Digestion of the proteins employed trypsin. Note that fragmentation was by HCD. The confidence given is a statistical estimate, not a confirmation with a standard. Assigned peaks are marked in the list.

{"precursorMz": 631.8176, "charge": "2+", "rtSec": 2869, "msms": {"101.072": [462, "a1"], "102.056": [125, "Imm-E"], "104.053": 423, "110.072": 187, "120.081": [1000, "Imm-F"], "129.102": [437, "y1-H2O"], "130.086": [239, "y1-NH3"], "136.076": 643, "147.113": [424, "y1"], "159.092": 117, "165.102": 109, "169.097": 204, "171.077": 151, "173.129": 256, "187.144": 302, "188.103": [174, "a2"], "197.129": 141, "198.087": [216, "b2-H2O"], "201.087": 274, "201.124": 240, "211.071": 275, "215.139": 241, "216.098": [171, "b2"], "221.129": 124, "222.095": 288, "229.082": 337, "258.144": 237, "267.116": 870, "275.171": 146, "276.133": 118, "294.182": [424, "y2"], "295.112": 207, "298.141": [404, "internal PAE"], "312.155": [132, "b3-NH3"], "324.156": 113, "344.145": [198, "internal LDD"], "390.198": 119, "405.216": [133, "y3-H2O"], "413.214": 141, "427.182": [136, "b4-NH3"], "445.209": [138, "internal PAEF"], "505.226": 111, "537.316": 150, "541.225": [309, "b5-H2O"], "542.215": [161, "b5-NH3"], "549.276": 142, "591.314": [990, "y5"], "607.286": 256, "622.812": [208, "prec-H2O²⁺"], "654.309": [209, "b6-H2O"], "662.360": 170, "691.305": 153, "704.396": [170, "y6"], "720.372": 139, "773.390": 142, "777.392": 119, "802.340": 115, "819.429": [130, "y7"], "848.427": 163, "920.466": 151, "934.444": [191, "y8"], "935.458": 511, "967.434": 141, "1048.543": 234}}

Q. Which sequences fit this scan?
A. {"QSLDDIPAEFK": "almost certain"}

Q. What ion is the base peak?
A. m/z: 120.081 | Ion: Imm-F | Description: the immonium ion of phenylalanine

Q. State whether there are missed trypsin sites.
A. None.

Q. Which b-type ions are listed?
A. b2.

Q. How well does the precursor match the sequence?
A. Compared with the calculated m/z (631.8168), the error amounts to +1.3 ppm.